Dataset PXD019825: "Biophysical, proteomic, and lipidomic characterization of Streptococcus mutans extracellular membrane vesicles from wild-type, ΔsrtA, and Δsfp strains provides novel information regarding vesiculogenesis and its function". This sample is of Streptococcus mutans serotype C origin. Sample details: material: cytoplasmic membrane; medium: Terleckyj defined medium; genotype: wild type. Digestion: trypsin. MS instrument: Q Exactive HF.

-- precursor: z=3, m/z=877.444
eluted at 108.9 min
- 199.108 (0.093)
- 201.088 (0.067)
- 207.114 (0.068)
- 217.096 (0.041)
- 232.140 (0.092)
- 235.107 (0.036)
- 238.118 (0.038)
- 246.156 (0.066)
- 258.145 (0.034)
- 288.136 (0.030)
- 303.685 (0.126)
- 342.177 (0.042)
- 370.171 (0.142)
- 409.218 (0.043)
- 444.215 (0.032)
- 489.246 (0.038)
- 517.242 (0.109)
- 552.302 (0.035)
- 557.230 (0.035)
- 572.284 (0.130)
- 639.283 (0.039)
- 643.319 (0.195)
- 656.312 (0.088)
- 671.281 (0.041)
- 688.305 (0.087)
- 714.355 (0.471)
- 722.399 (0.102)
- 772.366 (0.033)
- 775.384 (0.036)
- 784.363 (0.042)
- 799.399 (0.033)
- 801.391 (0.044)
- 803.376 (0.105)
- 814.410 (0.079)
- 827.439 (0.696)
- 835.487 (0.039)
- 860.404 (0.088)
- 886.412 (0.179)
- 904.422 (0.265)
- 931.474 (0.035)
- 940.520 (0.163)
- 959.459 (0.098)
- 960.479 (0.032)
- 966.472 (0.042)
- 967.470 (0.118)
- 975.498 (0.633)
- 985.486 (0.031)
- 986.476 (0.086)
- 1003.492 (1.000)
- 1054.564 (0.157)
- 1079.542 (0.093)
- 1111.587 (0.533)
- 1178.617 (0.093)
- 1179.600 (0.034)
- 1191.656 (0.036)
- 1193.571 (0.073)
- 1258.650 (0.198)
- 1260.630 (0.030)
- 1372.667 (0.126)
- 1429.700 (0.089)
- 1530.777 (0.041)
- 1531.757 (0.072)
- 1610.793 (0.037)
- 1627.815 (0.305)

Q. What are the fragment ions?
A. 199.108 -> int PT; 207.114 -> int AY-CO; 235.107 -> int AY; 246.156 -> y2; 370.171 -> int PTGN; 409.218 -> y3; 517.242 -> int PTGNF; 572.284 -> y4; 639.283 -> b6-NH3; 643.319 -> y5; 656.312 -> b6; 714.355 -> y6; 775.384 -> a7; 803.376 -> b7; 814.410 -> y15 2+; 827.439 -> y7; 886.412 -> b8-H2O; 904.422 -> b8; 940.520 -> y8; 975.498 -> a9; 985.486 -> b9-H2O; 986.476 -> b9-NH3; 1003.492 -> b9; 1054.564 -> y9; 1111.587 -> y10; 1258.650 -> y11; 1372.667 -> b13; 1429.700 -> y13; 1530.777 -> y14; 1610.793 -> y15-NH3; 1627.815 -> y15

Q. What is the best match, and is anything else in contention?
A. NGDRVNFTVPTGNFGNILAAYYAR (99%)

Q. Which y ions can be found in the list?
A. y2, y3, y4, y5, y6, y7, y8, y9, y10, y11, y13, y14 and y15.

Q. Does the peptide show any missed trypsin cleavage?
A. 1 (after R4).

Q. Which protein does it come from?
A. Threonine synthase (thrC, Q8DWH9), residues 256 to 279.

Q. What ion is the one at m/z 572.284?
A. Ion y4 is the peak at m/z 572.284: the last 4 residues (YYAR), charge 1+.